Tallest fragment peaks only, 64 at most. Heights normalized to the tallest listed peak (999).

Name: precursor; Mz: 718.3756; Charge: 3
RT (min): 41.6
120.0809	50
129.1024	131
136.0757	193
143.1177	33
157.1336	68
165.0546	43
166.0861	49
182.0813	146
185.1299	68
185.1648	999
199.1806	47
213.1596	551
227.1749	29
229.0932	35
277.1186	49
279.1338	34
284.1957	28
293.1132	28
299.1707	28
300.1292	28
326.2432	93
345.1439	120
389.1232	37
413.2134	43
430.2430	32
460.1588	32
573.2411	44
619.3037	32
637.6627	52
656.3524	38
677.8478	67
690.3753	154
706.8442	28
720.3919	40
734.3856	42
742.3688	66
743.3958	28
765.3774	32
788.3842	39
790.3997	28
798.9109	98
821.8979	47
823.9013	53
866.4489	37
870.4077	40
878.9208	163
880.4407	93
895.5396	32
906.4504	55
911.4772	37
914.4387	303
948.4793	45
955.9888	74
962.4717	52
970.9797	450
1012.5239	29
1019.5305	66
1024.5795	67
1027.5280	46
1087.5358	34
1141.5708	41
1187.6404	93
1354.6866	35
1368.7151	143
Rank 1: VILANNC[+57.0215]PALRKSEIEYY (confidence 99%)
Mods: carbamidomethylation on C7
Calculated monoisotopic mass: 2152.0987 Da
Error: +2.9 ppm
Matched intensity: 66%
Bonds covered: 9 of 17
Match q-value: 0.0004
Protein: Large ribosomal subunit protein eL30 (RPL30, P62888)
Protein's organism: Homo sapiens
Neutral mass: 2152.105 Da
Residues whose order the peaks leave open: N6-C7, P8-L10, R11-E16
Ion assignments:
120.0809	50 [unassigned]
129.1024	131 [unassigned]
136.0757	193 [imm(Y)]
143.1177	33 [unassigned]
157.1336	68 [int. LA-CO]
165.0546	43 [unassigned]
166.0861	49 [unassigned]
182.0813	146 [y1]
185.1299	68 [int. LA]
185.1648	999 [a2]
199.1806	47 [int. IL-CO]
213.1596	551 [b2]
227.1749	29 [int. IL]
229.0932	35 [int. NN]
277.1186	49 [unassigned]
279.1338	34 [unassigned]
284.1957	28 [unassigned]
293.1132	28 [int. EY]
299.1707	28 [int. LAN]
300.1292	28 [int. ANN]
326.2432	93 [b3]
345.1439	120 [y2]
389.1232	37 [int. NNC[+57.0215]]
413.2134	43 [int. LANN]
430.2430	32 [unassigned]
460.1588	32 [int. ANNC[+57.0215]]
573.2411	44 [unassigned]
619.3037	32 [unassigned]
637.6627	52 [unassigned]
656.3524	38 [unassigned]
677.8478	67 [unassigned]
690.3753	154 [unassigned]
706.8442	28 [unassigned]
720.3919	40 [unassigned]
734.3856	42 [unassigned]
742.3688	66 [unassigned]
743.3958	28 [unassigned]
765.3774	32 [unassigned]
788.3842	39 [unassigned]
790.3997	28 [unassigned]
798.9109	98 [unassigned]
821.8979	47 [y13++]
823.9013	53 [unassigned]
866.4489	37 [unassigned]
870.4077	40 [y14-NH3++]
878.9208	163 [y14++]
880.4407	93 [unassigned]
895.5396	32 [unassigned]
906.4504	55 [unassigned]
911.4772	37 [unassigned]
914.4387	303 [y15++]
948.4793	45 [unassigned]
955.9888	74 [unassigned]
962.4717	52 [y16-NH3++]
970.9797	450 [y16++]
1012.5239	29 [unassigned]
1019.5305	66 [unassigned]
1024.5795	67 [unassigned]
1027.5280	46 [y17++]
1087.5358	34 [y8]
1141.5708	41 [unassigned]
1187.6404	93 [unassigned]
1354.6866	35 [unassigned]
1368.7151	143 [y11]

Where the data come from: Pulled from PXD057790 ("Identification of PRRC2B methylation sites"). Taxonomy: Homo sapiens. Conditions of this sample: strain: HEK 293T; extract: chymotrypsin digest. Digestion protease: chymotrypsin. Instrument and fragmentation method: Q Exactive, HCD.